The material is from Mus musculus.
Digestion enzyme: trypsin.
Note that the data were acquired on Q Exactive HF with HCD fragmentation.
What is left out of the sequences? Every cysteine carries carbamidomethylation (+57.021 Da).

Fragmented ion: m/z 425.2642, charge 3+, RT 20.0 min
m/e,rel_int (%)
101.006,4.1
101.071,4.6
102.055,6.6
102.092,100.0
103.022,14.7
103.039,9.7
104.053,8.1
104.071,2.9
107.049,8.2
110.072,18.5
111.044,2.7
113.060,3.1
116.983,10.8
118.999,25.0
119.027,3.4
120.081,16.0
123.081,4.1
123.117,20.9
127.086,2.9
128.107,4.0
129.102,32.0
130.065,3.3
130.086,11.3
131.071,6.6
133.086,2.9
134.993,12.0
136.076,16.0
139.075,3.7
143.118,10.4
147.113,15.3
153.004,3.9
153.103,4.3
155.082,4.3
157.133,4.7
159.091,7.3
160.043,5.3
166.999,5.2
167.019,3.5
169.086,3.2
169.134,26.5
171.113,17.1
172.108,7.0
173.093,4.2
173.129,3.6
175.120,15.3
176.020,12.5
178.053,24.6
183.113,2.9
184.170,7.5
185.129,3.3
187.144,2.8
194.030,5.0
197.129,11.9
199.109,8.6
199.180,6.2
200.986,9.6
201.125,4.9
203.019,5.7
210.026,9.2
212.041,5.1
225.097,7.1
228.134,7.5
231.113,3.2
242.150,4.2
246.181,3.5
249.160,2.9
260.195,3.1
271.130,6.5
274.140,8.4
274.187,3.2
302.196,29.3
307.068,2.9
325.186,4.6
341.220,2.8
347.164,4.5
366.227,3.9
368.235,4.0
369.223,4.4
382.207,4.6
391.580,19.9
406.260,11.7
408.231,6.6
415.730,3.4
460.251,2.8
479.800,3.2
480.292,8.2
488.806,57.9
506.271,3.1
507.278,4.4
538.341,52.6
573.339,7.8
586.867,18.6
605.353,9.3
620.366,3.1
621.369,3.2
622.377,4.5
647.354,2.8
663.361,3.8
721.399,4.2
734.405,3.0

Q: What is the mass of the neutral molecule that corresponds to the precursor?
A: It comes to 1272.771 Da, via (m/z − 1.00728) × 3.

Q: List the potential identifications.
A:
1. TPVQLLPRPPR (99%)

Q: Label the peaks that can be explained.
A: 175.120 -> y1; 369.223 -> y3; 622.377 -> y5; 368.235 -> y6^2; 488.806 -> y8^2; 538.341 -> y9^2; 586.867 -> y10^2; 391.580 -> y10^3; 199.109 -> b2; 605.353 -> y5-NH3; 480.292 -> y8-NH3^2; 171.113 -> a2; 325.186 -> int. PVQ; 341.220 -> int. VQL; 101.071 -> Q immonium